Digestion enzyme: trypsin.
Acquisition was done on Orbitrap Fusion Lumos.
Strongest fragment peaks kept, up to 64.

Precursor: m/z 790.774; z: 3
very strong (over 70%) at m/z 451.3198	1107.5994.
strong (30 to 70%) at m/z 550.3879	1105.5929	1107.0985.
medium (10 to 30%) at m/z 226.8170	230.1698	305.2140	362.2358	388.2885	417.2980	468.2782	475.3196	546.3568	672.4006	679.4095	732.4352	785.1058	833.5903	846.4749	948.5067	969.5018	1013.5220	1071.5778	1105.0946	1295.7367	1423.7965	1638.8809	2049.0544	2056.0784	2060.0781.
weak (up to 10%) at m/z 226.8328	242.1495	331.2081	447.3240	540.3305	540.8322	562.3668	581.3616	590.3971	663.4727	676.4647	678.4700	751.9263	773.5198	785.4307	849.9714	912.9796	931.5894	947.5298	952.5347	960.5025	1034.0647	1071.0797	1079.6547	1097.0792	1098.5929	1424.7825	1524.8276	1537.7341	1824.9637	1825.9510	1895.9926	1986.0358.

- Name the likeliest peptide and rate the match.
  (tmtpro)-GIAWNTQSEMDLLRK(tmtpro)
Posterior probability: 99%

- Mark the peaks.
  y1 451.3198
y4 833.5903
y4^2 417.2980
y6 1079.6547
y6^2 540.3305
y8 1295.7367
y9 1423.7965
y10 1524.8276
y11 1638.8809
y12 1824.9637
y12^2 912.9796
y13 1895.9926
y13^2 948.5067
b1 362.2358
b2 475.3196
b3 546.3568
b4 732.4352
b5 846.4749
b6 947.5298
b11 1537.7341
b14^2 960.5025
y2-NH3 590.3971
y5-NH3 931.5894
a2 447.3240
parent-NH3^3 785.1058
whole tag 305.2140
y6^2+i 540.8322

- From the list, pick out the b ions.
  b1, b2, b3, b4, b5, b6, b11 and b14.